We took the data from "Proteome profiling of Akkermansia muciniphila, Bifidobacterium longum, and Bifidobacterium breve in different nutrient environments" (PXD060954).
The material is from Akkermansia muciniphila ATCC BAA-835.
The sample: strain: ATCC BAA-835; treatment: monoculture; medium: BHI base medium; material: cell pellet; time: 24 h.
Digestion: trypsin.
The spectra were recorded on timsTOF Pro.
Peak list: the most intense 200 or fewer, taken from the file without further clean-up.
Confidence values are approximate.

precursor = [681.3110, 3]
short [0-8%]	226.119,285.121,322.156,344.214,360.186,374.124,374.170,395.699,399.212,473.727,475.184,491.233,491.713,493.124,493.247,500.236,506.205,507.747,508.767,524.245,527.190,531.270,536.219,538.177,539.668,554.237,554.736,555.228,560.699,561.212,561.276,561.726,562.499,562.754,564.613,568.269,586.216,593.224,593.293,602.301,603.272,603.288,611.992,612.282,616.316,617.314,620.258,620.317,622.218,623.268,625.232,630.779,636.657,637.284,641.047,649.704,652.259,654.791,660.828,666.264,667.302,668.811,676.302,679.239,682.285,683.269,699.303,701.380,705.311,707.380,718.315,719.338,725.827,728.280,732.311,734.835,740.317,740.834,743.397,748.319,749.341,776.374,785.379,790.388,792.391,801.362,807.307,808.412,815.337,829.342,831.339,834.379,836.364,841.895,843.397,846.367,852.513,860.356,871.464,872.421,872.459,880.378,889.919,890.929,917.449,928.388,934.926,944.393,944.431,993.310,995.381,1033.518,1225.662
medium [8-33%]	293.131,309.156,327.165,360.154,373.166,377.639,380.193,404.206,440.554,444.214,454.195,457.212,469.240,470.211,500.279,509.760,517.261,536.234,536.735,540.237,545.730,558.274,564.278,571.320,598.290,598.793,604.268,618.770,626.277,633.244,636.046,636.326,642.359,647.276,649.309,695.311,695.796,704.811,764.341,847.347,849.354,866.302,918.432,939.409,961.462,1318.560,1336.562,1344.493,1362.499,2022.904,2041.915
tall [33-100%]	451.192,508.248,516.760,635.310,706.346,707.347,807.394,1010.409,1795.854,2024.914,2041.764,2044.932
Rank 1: N(deam)MIDKDEYPQTAAIEM(ox)R (near certain)
Modifications: deamidation on N1 and oxidation on M16; Molecular formula: C85H136N22O32S2; Error: -1.0 ppm; Bond coverage: 14 of 16; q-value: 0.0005; From protein: Glutamate decarboxylase (Amuc_0372, B2UN99); Protein positions: 83-99; Precursor neutral mass: 2040.911 Da
Labelled peaks:
int(PQ) 226.119
y5-H2O++ 309.156
y2 322.156
int(PQT) 327.165
b3 360.154
y7-NH3++ 395.699
y7++ 404.206
y3 451.192
int(PQTAA) 469.240
b4 475.184
y4-CH4SO 500.279
y9-H2O++ 507.747
y9-NH3++ 508.248
y9++ 516.760
y9++ iso1 517.261
int(KDEY) 536.234
b9-NH3++ 545.730
b9++ 554.237
b9++ iso1 554.736
y4 564.278
y5-CH4SO 571.320
y10++ 598.290
y10++ iso1 598.793
b5 603.272
y5-H2O 617.314
y5 635.310
y6-CH4SO 642.359
b12-H2O++ 695.311
b12-NH3++ 695.796
y6 706.346
y6 iso1 707.347
b6 718.315
y7-CH4SO 743.397
y7-NH3 790.388
y7 807.394
b7-H2O 829.342
y14++ 841.895
b7 847.347
y8-CH4SO 871.464
y15-NH3++ 889.919
y8-H2O 917.449
y8-NH3 918.432
b8 1010.409
b11-H2O 1318.560
b11 1336.562
y15 1795.854
precursor 2041.915